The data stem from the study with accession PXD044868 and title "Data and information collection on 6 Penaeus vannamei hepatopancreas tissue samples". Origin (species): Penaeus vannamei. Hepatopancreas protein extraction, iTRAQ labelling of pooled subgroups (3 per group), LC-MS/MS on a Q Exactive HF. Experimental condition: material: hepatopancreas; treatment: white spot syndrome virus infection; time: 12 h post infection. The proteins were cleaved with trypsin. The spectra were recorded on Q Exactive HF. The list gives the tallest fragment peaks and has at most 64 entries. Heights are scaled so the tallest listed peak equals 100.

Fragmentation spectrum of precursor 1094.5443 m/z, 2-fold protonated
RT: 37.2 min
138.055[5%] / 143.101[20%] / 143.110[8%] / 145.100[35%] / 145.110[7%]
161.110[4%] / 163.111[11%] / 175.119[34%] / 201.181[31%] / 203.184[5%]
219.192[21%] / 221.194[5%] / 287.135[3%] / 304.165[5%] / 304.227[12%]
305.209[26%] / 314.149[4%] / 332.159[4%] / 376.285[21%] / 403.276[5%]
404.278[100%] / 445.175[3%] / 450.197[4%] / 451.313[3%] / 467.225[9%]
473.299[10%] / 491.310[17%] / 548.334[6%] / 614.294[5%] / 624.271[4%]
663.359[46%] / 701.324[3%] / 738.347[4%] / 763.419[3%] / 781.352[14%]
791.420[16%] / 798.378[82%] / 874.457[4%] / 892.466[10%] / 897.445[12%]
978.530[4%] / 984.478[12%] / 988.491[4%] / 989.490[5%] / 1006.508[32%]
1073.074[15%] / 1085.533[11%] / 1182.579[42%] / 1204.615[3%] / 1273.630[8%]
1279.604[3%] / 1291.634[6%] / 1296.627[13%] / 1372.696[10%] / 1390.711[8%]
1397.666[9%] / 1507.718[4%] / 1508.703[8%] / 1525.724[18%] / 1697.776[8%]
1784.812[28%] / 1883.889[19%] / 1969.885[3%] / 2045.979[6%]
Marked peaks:
175.119: y1
304.165: y2
467.225: y3
614.294: y4
701.324: y5
798.378: y6
897.445: y7
984.478: y8
1085.533: y9
1182.579: y10
1296.627: y11
1397.666: y12
1525.724: y13
1697.776: y15
1784.812: y16
404.278: b1
491.310: b2
548.334: b3
663.359: b4
791.420: b5
892.466: b6
1006.508: b7
1204.615: b9
1291.634: b10
1390.711: b11
287.135: y2-NH3
450.197: y3-NH3
781.352: y6-NH3
1279.604: y11-NH3
1507.718: y13-H2O
1508.703: y13-NH3
473.299: b2-H2O
874.457: b6-H2O
988.491: b7-H2O
989.490: b7-NH3
1273.630: b10-H2O
1372.696: b11-H2O
376.285: a1
314.149: internal-PSF-H2O
332.159: internal-PSF
624.271: internal-PSFYE
Top hit: [+304.2054]-VSGDQTNPTSVPSFYER (confidence 99%)
Mods: an iTRAQ 8-plex tag on the N-terminus
Formula: C88[13C]7H146N25[15N]O33
Theoretical neutral mass: 2187.0751 Da
Precursor error: -0.5 ppm
Bonds covered: 16 of 16
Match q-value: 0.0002